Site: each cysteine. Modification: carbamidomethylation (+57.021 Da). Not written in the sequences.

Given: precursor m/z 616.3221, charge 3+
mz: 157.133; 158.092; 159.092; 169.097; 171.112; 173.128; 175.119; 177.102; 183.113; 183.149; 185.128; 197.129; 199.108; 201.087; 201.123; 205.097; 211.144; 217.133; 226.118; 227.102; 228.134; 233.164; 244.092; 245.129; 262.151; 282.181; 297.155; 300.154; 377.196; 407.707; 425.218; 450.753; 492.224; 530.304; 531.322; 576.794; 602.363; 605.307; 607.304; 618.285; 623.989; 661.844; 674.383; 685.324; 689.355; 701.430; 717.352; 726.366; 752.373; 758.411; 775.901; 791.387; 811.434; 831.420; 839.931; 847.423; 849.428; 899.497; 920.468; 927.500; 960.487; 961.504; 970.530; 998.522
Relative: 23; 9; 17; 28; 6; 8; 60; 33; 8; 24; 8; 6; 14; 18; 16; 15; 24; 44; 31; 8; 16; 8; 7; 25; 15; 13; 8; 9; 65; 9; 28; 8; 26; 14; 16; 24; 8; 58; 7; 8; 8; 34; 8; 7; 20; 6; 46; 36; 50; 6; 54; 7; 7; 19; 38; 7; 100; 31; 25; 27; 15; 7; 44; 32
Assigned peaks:
* 849.43 = y7
* 377.20 = y3
* 175.12 = y1
* 605.31 = y5
* 775.90 = y14++
* 752.37 = y6
* 717.35 = b7
* 970.53 = a10
* 217.13 = int(PF-CO)
* 839.93 = y15++
* 726.37 = y13++
* 998.52 = b10
* 226.12 = int(PQ)
* 899.50 = a9
* 169.10 = b2
* 425.22 = y7++
* 927.50 = b9
* 492.22 = y4
* 920.47 = y8
* 245.13 = int(PF)
* 211.14 = int(PL)
* 183.15 = int(PL-CO)
* 157.13 = int(LA-CO)
* 689.36 = a7
* 831.42 = y7-H2O
* 228.13 = int(QV)
* 282.18 = int(PLA)
* 300.15 = int(LDA)
* 158.09 = y1-NH3
* 297.16 = b3
* 618.29 = b6
* 185.13 = int(LA)
* 171.11 = int(AV)
* 197.13 = int(VP)
Interpretation: APQVEAVPLAPFLDAMR with a sodium ion in place of a proton (+21.982 Da) (unlocalised) 90%
Species: Ruegeria pomeroyi

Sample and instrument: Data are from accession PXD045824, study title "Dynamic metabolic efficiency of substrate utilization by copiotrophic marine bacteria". Species listed for the study: Alteromonas macleodii and Ruegeria pomeroyi DSS-3. Recorded for this sample: strain: DSS-3; material: cells; medium: glucose + acetate. Proteins were subjected to digestion with trypsin. The mass spectrometer was Orbitrap Fusion.